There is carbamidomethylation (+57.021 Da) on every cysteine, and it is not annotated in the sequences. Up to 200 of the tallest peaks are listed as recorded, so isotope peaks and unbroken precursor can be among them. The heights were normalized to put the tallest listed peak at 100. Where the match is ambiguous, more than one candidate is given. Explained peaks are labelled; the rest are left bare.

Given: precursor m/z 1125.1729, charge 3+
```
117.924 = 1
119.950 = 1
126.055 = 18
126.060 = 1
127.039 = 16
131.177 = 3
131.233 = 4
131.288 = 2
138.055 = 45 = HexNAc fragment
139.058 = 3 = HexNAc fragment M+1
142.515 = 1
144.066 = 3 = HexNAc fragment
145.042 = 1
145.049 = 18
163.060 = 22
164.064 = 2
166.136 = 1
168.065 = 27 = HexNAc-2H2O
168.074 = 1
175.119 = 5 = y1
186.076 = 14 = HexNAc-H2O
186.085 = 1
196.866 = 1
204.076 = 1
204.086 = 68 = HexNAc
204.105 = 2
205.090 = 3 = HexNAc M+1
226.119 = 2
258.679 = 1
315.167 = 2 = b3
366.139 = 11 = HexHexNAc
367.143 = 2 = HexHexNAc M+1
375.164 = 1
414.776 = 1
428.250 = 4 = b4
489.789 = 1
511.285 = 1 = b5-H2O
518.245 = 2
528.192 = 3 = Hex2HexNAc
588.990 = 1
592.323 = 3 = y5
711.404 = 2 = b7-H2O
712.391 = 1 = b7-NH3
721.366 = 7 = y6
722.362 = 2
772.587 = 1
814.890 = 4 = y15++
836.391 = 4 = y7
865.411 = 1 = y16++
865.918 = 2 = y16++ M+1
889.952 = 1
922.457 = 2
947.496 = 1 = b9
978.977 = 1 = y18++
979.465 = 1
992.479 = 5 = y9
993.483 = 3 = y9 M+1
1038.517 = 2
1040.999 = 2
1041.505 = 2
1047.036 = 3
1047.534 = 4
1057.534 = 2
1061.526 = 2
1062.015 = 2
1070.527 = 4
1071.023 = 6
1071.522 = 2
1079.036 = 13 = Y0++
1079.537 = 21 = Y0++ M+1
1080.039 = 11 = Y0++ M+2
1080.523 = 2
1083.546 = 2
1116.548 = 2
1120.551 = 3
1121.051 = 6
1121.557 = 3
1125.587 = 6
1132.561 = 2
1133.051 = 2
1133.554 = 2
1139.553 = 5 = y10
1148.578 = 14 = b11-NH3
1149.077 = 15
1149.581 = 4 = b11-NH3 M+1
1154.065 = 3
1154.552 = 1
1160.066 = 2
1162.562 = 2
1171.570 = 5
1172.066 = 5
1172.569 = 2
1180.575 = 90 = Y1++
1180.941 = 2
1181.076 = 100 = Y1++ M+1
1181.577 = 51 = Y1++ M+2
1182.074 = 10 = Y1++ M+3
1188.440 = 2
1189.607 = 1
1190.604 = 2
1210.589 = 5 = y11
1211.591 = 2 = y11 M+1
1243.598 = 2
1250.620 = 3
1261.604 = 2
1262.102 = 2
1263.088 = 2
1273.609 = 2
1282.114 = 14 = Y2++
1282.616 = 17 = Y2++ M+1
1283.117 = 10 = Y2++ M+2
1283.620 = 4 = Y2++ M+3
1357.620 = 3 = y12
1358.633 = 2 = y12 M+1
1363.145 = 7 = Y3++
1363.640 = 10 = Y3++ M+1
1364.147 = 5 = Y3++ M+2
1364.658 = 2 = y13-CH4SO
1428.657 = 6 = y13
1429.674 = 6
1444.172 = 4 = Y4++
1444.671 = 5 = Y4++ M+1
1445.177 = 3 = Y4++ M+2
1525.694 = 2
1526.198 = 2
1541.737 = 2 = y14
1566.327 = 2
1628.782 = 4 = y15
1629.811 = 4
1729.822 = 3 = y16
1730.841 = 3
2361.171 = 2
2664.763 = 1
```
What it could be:
#1 SLN(HexNAc2Hex5)LTSLAM(ox)AFGVDEGTMKR - highly likely, 90%
Modified residues: an N-glycan of composition HexNAc2Hex5 on N3 and oxidation on M9; Chemical formula: C137H229N27O66S2; Precursor mass error: +4.0 ppm; Bonds covered: 14 of 19; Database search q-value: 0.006; Neutral mass: 3372.497 Da

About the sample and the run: The sample: organism: Brassica napus; material: rapeseed protein isolate; extract: alkaline extraction, acid precipitation, soluble at pH 7.2, ultrafiltration 3 kDa. The peptides result from digestion with trypsin. Instrument and fragmentation method: Orbitrap Exploris 480, HCD.